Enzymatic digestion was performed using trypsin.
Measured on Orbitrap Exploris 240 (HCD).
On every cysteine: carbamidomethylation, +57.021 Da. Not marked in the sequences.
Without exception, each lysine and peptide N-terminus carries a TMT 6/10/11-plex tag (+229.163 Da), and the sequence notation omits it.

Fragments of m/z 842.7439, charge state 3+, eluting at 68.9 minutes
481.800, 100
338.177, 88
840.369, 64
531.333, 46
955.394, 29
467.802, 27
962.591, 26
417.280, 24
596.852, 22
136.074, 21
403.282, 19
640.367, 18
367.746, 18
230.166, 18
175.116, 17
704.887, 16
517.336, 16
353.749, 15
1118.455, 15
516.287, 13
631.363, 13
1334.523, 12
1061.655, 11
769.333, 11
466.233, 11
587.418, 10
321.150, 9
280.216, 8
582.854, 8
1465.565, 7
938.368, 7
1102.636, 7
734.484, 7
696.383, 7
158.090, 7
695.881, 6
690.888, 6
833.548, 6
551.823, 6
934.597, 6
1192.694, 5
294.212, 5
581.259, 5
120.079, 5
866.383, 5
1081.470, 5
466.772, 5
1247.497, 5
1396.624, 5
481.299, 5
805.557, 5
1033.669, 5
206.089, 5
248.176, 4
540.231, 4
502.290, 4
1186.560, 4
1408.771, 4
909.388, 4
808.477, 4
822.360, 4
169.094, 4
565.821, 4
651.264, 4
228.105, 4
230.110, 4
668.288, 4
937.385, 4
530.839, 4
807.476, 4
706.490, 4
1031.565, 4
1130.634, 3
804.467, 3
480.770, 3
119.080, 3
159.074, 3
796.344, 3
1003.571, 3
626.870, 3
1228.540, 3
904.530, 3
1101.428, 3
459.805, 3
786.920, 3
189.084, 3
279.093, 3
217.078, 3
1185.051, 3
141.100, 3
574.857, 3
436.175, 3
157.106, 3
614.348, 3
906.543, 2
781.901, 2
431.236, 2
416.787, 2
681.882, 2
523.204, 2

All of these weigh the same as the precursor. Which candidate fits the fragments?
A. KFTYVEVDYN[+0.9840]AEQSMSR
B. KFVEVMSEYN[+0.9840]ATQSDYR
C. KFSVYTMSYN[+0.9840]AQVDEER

KFVEVMSEYN[+0.9840]ATQSDYR, option B. b and y ions matched in the spectrum: 5 for A, 25 for B and 5 for C.

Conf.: 99%
Peak annotations: 120.079 immonium F, 136.074 immonium Y, 157.106 y1-H2O, 158.090 y1-NH3, 175.116 y1, 189.084 internal SE-CO, 217.078 internal SE, 230.110 internal TQ, 230.166 cleaved tag, 279.093 internal YN[+0.9840], 294.212 b1^2+, 321.150 y2-NH3, 338.177 y2, 367.746 b2^2+, 417.280 b3^2+, 436.175 y3-NH3, 481.800 b4^2+, 523.204 y4-NH3, 531.333 b5^2+, 540.231 y4, 587.418 b1, 596.852 b6^2+, 631.363 b7-H2O^2+, 640.367 b7^2+, 651.264 y5-NH3, 668.288 y5, 695.881 b8-H2O^2+, 696.383 b8-H2O^2+ isotope, 704.887 b8^2+, 706.490 a2, 734.484 b2, 769.333 y6, 805.557 a3, 822.360 y7-H2O, 833.548 b3, 840.369 y7, 934.597 a4, 937.385 y8-H2O, 938.368 y8-NH3, 955.394 y8, 962.591 b4, 1033.669 a5, 1061.655 b5, 1101.428 y9-NH3, 1118.455 y9, 1192.694 b6, 1247.497 y10, 1334.523 y11, 1408.771 b8, 1465.565 y12